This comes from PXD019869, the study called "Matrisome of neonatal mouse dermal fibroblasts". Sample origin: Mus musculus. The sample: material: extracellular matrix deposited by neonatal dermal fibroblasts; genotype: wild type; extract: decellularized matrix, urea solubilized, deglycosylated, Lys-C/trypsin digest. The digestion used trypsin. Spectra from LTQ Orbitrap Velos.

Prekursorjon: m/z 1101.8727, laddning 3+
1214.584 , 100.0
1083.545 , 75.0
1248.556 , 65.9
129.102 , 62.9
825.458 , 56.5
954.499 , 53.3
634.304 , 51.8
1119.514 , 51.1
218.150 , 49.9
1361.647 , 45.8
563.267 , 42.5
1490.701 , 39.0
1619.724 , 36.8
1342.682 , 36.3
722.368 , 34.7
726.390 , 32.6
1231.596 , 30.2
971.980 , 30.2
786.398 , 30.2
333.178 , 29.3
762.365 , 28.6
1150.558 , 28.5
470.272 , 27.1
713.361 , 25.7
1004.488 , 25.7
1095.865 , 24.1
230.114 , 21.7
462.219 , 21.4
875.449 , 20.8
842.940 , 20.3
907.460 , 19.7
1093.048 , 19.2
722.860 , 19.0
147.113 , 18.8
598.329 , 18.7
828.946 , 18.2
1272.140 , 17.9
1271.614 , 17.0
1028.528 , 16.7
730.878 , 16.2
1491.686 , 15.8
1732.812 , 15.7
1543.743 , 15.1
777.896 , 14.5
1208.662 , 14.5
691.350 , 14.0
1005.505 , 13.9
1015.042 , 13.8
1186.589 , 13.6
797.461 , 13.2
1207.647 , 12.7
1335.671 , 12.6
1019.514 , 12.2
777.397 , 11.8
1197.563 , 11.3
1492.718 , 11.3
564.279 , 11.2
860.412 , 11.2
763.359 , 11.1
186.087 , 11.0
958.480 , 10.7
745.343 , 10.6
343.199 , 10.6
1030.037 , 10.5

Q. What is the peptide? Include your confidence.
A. RALEQQVEEMKTQLEELEDELQATEDAK [very strong, 99%]

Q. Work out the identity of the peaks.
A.
1214.584 b10
1083.545 b9
1248.556 y11
129.102 y1-18
825.458 b7
954.499 b8
634.304 y6
1119.514 y10
218.150 y2
1361.647 y12
563.267 y5
1490.701 y13
1619.724 y14
1342.682 b11
722.368 b12^2
726.390 b6
971.980 b16^2
786.398 b13^2
333.178 y3
762.365 y7
1150.558 b19^2
470.272 b4
713.361 b12-18^2
1004.488 y9
1095.865 parent-18^3
230.114 internal TQ
462.219 y4
875.449 y8
842.940 b14^2
907.460 b15^2
1093.048 b18^2
147.113 y1
598.329 b5
1271.614 b21^2
1028.528 b17^2
1732.812 y15
1543.743 b26^2
777.896 b13-18^2+i
1186.589 a10
797.461 a7
1019.514 b17-18^2
777.397 b13-18^2
1197.563 b10-17
745.343 y7-17
343.199 internal TQL

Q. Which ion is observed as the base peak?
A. m/z: 1214.584 | Ion: b10 | Description: the first 10 residues (RALEQQVEEM), charge 1+

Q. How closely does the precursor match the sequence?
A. The error is +4.2 ppm relative to the theoretical m/z of 1101.8681.

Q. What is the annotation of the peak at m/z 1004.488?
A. m/z 1004.488 is identified as y9, representing the last 9 residues (ELQATEDAK), charge 1+.